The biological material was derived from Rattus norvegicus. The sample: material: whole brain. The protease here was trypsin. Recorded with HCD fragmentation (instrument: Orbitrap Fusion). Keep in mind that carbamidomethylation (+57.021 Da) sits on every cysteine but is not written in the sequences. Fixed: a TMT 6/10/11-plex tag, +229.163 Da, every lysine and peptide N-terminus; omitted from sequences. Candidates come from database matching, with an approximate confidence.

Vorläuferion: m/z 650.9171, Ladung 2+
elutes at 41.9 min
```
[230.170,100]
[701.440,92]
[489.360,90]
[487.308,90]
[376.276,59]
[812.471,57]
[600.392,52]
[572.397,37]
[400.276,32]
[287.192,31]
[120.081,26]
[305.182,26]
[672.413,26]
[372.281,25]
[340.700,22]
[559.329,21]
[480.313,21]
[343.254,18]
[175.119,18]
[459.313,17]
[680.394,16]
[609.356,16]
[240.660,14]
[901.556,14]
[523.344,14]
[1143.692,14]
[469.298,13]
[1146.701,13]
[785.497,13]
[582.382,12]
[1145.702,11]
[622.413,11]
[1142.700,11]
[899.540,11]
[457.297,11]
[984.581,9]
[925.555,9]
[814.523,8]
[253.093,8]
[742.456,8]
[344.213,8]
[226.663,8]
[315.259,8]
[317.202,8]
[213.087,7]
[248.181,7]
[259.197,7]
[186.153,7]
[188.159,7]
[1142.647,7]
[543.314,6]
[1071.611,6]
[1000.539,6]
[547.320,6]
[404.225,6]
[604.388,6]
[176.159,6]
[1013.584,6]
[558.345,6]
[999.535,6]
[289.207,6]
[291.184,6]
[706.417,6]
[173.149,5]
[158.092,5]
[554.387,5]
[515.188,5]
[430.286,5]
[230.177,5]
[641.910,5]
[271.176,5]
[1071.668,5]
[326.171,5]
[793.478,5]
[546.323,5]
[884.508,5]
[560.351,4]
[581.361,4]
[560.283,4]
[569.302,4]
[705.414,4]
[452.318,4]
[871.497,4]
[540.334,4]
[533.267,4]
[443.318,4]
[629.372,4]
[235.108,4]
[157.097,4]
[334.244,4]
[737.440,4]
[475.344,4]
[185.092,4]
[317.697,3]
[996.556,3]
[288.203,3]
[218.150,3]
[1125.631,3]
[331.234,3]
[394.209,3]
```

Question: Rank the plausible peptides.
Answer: GLSLPDIK [very strong, 99%]

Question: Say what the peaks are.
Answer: 185.092 PD-CO internal, 213.087 PD internal, 230.170 cleaved tag, 259.197 a1, 287.192 b1, 326.171 LPD internal, 372.281 a2, 376.276 y1, 400.276 b2, 459.313 a3, 469.298 b3-H2O, 487.308 b3, 489.360 y2, 572.397 a4, 582.382 b4-H2O, 600.392 b4, 604.388 y3, 641.910 prec-H2O²⁺, 701.440 y4, 812.471 b6, 814.523 y5, 901.556 y6, 925.555 b7
Another precursor seems to contribute: NITFFSTNCVEGTAR (3+), giving 175.119 y1, 404.225 y4, 457.297 b2, 533.267 y5, 558.345 b3, 705.414 b4